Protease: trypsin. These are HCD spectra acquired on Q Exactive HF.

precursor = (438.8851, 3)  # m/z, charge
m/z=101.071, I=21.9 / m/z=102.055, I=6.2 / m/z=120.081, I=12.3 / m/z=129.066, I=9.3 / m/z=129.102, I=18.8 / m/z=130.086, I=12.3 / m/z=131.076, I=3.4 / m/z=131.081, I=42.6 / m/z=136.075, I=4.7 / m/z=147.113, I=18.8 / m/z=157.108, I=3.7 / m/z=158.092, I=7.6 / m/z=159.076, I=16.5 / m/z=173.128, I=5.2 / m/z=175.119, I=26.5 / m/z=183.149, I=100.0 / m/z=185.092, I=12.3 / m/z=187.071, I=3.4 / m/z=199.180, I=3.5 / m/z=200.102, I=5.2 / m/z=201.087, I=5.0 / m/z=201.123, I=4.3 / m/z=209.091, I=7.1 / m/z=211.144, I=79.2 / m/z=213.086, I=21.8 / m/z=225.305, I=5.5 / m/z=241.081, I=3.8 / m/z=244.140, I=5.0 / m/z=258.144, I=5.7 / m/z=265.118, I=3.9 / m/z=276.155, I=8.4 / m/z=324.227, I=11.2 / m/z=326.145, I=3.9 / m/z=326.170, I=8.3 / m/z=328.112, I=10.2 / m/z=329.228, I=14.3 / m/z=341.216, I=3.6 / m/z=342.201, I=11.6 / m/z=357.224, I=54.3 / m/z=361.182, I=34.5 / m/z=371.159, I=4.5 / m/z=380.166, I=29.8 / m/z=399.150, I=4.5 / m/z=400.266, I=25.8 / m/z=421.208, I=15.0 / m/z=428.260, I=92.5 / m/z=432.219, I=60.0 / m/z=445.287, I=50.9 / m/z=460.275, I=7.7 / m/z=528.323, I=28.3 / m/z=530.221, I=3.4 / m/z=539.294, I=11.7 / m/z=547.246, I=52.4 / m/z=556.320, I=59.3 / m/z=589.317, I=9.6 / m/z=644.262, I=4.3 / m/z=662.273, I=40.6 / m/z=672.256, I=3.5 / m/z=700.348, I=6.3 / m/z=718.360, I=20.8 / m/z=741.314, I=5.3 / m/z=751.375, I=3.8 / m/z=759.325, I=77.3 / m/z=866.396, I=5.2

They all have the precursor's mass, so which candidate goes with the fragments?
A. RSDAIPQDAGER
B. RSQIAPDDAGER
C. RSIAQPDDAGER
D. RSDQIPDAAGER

Answer: C
How many b and y ions does each candidate match? 5 for A, 9 for B, 11 for C and 4 for D.

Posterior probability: 0.99
Assigned peaks: 101.071 imm Q | 102.055 imm E | 129.066 internal AG | 157.108 y1-H2O | 158.092 y1-NH3 | 159.076 internal DA-CO | 173.128 internal SI-CO | 175.119 y1 | 185.092 internal PD-CO | 187.071 internal DA | 200.102 internal AQ | 201.123 internal SI | 213.086 internal PD | 244.140 b2 | 328.112 internal PDD | 329.228 a3 | 357.224 b3 | 361.182 y3 | 371.159 y7-H2O++ | 380.166 y7++ | 399.150 internal PDDA | 400.266 a4 | 428.260 b4 | 432.219 y4 | 528.323 a5 | 530.221 y5-NH3 | 539.294 b5-NH3 | 547.246 y5 | 556.320 b5 | 644.262 y6-H2O | 662.273 y6 | 741.314 y7-H2O | 751.375 b7-NH3 | 759.325 y7 | 866.396 b8-NH3